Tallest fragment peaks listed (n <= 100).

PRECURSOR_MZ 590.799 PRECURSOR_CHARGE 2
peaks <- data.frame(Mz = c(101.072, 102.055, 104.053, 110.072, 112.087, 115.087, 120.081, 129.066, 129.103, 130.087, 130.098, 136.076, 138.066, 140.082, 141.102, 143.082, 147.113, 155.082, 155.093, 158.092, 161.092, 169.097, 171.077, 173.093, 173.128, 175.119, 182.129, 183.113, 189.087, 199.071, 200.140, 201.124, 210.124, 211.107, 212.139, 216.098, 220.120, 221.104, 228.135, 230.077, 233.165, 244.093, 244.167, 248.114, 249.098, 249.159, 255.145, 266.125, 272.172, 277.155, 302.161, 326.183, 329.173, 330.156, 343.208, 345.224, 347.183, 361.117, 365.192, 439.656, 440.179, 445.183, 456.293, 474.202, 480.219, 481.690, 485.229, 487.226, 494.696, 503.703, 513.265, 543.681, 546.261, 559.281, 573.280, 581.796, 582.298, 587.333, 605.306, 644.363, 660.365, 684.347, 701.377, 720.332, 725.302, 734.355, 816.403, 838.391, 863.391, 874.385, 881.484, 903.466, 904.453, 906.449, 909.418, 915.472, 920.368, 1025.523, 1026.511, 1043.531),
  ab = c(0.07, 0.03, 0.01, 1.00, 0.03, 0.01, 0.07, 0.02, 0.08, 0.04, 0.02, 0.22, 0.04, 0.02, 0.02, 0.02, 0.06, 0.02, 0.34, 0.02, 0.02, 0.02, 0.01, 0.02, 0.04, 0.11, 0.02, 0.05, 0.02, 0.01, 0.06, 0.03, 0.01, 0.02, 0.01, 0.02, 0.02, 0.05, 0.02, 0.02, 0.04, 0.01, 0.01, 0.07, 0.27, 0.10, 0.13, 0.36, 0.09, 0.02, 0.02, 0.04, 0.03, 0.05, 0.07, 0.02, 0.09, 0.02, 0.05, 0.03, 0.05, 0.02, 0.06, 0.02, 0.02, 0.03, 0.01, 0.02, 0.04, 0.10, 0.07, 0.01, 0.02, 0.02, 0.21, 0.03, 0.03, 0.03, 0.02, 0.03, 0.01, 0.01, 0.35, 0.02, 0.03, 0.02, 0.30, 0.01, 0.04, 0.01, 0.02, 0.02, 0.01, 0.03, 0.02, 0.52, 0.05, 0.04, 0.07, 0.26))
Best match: HQVDGGMIAPR (very high)
Modifications: none | Molecular formula: C49H81N17O15S | Calculated monoisotopic mass: 1179.5819 Da | Intensity explained: 63% | Bonds covered: 9 of 10 | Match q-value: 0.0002 | Protein's organism: Drosophila melanogaster | Precursor neutral mass: 1179.583 Da | Residues the ladder does not order: none
Labelled peaks:
- 101.072: immonium Q
- 104.053: immonium M
- 110.072: immonium H
- 112.087: immonium R-NH3
- 141.102: internal-AP-CO
- 158.092: y(1)-NH3
- 169.097: internal-AP
- 175.119: y(1)
- 200.140: internal-QV-CO
- 228.135: internal-QV
- 230.077: internal-DGG
- 248.114: b(2)-H2O
- 249.098: b(2)-NH3
- 255.145: y(2)-NH3
- 266.125: b(2)
- 272.172: y(2)
- 326.183: y(3)-NH3
- 343.208: y(3)
- 347.183: b(3)-H2O
- 361.117: internal-DGGM
- 365.192: b(3)
- 456.293: y(4)
- 480.219: b(4)
- 513.265: y(10)-H2O²⁺
- 581.796: parent-H2O²⁺
- 582.298: parent-H2O²⁺ iso1
- 587.333: y(5)
- 684.347: y(7)-NH3
- 701.377: y(7)
- 725.302: b(7)
- 816.403: y(8)
- 838.391: b(8)
- 909.418: b(9)
- 915.472: y(9)
- 1025.523: y(10)-H2O
- 1026.511: y(10)-NH3
- 1043.531: y(10)

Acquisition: The sample is from Drosophila melanogaster. The enzyme used for digestion was trypsin. Fragment spectra were generated by HCD and measured on Q Exactive.